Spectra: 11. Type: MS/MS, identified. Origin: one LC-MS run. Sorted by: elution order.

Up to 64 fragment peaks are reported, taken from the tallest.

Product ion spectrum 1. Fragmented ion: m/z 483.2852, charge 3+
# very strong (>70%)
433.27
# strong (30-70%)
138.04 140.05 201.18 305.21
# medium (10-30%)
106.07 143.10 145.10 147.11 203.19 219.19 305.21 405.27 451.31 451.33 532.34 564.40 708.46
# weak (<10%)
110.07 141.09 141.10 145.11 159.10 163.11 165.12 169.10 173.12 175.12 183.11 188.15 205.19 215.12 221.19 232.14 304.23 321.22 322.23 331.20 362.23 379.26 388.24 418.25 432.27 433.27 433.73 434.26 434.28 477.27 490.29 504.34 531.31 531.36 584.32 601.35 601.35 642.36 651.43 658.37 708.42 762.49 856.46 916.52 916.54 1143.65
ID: [iTRAQ8plex]-GAYSNSLK[iTRAQ8plex], highly likely
Marked peaks: 451.31 is y1, 564.40 is y2, 651.43 is y3, 362.23 is b1, 433.27 is b2, 418.25 is y5-NH3 2+, 305.21 is cleaved tag

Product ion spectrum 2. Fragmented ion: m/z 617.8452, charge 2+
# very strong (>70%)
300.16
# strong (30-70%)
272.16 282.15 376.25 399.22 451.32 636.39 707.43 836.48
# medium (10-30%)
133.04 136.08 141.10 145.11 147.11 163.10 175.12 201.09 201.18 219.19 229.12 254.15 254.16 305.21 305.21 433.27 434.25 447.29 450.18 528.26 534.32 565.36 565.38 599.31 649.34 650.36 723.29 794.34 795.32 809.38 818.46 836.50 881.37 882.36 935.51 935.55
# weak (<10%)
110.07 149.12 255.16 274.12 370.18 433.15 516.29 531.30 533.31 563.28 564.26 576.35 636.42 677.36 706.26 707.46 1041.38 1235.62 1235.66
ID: [Acetyl]-GTVVEAANK[iTRAQ8plex], almost certain
Marked peaks: 451.32 is y1, 565.36 is y2, 636.39 is y3, 707.43 is y4, 836.48 is y5, 935.55 is y6, 201.09 is b2, 300.16 is b3, 399.22 is b4, 528.26 is b5, 599.31 is b6, 818.46 is y5-H2O, 282.15 is b3-H2O, 272.16 is a3, 229.12 is int VE, 305.21 is cleaved tag
Probable co-eluting peptide: [iTRAQ8plex]-AASDC[Carbamidomethyl]C[Carbamidomethyl]SAC[Carbamidomethyl]IC[Carbamidomethyl]DR, 3+, precursor 617.25. Ions: 447.29 is b2, 450.18 is y3, 534.32 is b3, 723.29 is y5, 809.38 is b5

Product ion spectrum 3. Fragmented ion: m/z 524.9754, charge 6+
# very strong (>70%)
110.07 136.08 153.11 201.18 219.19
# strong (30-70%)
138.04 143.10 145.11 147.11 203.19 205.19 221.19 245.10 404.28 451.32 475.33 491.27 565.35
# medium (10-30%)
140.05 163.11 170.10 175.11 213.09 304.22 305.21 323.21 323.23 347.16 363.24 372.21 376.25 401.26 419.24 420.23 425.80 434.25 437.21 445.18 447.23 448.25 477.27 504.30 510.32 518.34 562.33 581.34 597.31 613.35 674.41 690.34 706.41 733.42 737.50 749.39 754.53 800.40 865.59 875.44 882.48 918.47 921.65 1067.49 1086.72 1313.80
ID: [iTRAQ8plex]-K[iTRAQ8plex]LVHNIDASK[iTRAQ8plex]PDYSVNK[iTRAQ8plex], highly likely
Marked peaks: 451.32 is y1, 565.35 is y2, 737.50 is b1, 425.80 is b2 2+, 475.33 is b3 2+, 1086.72 is b4, 921.65 is a3, 110.07 is Imm-H, 136.08 is Imm-Y

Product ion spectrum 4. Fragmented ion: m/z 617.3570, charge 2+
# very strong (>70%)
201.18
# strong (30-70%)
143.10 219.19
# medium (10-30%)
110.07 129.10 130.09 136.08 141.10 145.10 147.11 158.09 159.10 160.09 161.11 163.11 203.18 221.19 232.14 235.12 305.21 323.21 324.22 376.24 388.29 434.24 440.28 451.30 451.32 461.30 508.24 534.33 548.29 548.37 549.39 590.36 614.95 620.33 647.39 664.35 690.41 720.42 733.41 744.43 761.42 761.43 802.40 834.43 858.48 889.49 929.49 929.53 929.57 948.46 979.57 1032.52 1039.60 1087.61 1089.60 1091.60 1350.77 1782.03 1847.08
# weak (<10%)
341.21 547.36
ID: [iTRAQ8plex]-ANSLAQLGR, highly likely
Marked peaks: 232.14 is y2, 744.43 is y7, 858.48 is y8, 376.24 is b1, 690.41 is b4, 761.43 is b5, 889.49 is b6, 158.09 is y1-NH3

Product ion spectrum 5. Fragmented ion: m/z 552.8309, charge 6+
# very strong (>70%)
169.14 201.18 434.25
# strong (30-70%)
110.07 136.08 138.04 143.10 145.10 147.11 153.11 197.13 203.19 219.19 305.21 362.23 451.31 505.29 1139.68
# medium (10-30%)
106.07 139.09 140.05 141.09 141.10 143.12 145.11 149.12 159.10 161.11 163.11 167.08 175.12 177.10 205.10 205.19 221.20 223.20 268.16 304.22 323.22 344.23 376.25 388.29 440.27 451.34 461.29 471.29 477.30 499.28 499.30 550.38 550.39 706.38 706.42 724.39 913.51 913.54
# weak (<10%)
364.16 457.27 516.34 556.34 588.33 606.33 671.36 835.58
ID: [iTRAQ8plex]-EATTK[iTRAQ8plex]PVAVGFGISK[iTRAQ8plex]PEHVK[iTRAQ8plex], highly likely
Marked peaks: 451.31 is y1, 550.39 is y2, 344.23 is y3 2+, 913.54 is y5, 457.27 is y5 2+, 434.25 is b1, 505.29 is b2, 1139.68 is b5, 588.33 is b3-H2O, 477.30 is a2, 268.16 is int PVA, 364.16 is int PEH, 110.07 is Imm-H, 305.21 is cleaved tag

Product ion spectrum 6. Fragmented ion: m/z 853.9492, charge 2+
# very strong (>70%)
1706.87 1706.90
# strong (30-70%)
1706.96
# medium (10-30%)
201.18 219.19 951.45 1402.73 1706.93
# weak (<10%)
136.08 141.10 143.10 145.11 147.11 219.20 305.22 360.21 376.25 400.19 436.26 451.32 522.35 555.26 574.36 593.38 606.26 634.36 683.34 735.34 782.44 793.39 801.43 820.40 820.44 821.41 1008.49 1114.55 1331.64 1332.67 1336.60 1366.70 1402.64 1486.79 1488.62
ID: [iTRAQ8plex]-ASGNWMYAAK[iTRAQ8plex], highly likely
Marked peaks: 451.32 is y1, 522.35 is y2, 593.38 is y3, 376.25 is b1, 634.36 is b4, 820.44 is b5, 951.45 is b6, 1114.55 is b7, 136.08 is Imm-Y

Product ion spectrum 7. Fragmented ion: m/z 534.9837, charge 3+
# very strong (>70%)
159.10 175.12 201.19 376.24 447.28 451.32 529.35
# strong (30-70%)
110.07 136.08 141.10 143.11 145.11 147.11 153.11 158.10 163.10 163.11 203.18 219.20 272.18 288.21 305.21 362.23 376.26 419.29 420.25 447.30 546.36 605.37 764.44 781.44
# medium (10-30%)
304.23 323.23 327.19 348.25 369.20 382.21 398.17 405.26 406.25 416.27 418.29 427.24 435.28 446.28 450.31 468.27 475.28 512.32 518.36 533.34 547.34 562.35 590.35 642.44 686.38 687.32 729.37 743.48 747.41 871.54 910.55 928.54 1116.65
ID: [iTRAQ8plex]-AAVEGGATIIQLR, almost certain
Marked peaks: 175.12 is y1, 416.27 is y3, 529.35 is y4, 642.44 is y5, 743.48 is y6, 871.54 is y8, 928.54 is y9, 376.24 is b1, 447.28 is b2, 546.36 is b3, 512.32 is y4-NH3, 910.55 is y9-H2O, 348.25 is a1, 419.29 is a2, 518.36 is a3

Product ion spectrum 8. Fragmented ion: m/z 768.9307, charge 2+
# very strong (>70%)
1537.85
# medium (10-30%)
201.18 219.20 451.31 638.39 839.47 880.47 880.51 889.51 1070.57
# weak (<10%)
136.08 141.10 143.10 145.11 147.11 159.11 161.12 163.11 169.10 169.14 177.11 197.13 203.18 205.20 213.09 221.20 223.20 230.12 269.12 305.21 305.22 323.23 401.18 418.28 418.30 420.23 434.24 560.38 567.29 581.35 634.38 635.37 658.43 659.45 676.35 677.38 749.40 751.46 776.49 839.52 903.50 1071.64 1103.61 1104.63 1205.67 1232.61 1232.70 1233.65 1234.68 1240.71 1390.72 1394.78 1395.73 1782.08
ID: [iTRAQ8plex]-ESLGGLPLYQR, highly likely
Marked peaks: 903.50 is y8, 1103.61 is y10, 634.38 is b3, 1071.64 is b8, 1234.68 is b9, 136.08 is Imm-Y, 305.21 is cleaved tag

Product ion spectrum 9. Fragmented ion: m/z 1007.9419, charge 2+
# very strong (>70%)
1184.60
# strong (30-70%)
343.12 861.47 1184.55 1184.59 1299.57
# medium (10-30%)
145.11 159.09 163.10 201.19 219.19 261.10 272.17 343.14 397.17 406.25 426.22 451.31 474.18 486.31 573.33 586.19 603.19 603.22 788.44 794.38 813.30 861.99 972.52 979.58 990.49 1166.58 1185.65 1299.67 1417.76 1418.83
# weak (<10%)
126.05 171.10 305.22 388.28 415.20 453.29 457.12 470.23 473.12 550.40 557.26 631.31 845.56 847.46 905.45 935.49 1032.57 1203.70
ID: [Acetyl]-ADNMEIDPPSDSQSLTPR, highly likely
Marked peaks: 272.17 is y2, 486.31 is y4, 573.33 is y5, 788.44 is y7, 990.49 is y9, 1184.59 is y11, 343.12 is b3, 1166.58 is y11-H2O, 586.19 is b5-NH3, 813.30 is b7-H2O, 397.17 is int DPPS

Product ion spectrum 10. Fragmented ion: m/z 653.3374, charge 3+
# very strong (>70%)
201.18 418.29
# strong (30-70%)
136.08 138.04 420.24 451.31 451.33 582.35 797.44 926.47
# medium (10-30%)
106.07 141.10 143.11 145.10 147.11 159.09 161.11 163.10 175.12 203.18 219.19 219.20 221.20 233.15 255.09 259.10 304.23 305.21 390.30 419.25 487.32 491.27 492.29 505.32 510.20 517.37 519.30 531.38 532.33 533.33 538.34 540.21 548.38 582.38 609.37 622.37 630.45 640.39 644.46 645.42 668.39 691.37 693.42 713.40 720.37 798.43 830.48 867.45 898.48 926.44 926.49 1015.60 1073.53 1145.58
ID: [iTRAQ8plex]-ISYEEFATMMK[iTRAQ8plex], almost certain
Marked peaks: 451.31 is y1, 582.35 is y2, 713.40 is y3, 418.29 is b1, 505.32 is b2, 668.39 is b3, 797.44 is b4, 926.47 is b5, 1073.53 is b6, 867.45 is y5-H2O, 487.32 is b2-H2O, 390.30 is a1, 640.39 is a3, 898.48 is a5, 136.08 is Imm-Y, 305.21 is cleaved tag

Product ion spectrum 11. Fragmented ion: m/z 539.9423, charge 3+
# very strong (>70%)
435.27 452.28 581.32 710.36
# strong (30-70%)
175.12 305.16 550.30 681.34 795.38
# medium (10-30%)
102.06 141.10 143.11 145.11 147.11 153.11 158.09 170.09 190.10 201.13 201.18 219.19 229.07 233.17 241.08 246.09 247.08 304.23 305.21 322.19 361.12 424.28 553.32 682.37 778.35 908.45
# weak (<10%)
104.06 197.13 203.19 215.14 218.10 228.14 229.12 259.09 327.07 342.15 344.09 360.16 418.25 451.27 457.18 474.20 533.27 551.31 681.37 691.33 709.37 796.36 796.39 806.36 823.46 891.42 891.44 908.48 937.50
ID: [iTRAQ8plex]-FEELNMDLFR, almost certain
Marked peaks: 175.12 is y1, 322.19 is y2, 435.27 is y3, 550.30 is y4, 681.34 is y5, 795.38 is y6, 908.48 is y7, 452.28 is b1, 581.32 is b2, 710.36 is b3, 823.46 is b4, 937.50 is b5, 158.09 is y1-NH3, 305.16 is y2-NH3, 418.25 is y3-NH3, 533.27 is y4-NH3, 778.35 is y6-NH3, 891.44 is y7-NH3, 424.28 is a1, 553.32 is a2, 682.37 is a3, 229.12 is int DL, 241.08 is int EE-H2O, 246.09 is int NM, 247.08 is int MD, 259.09 is int EE, 360.16 is int MDL, 361.12 is int NMD, 474.20 is int LNMD, 104.06 is Imm-M

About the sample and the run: Origin (species): Arachis hypogaea. The sample: run type: fraction series; material: shell; extract: high-pH reversed-phase peptide fraction; itraq channels: mixed treatment conditions. The peptides result from digestion with trypsin. Acquisition instrument: TripleTOF 5600.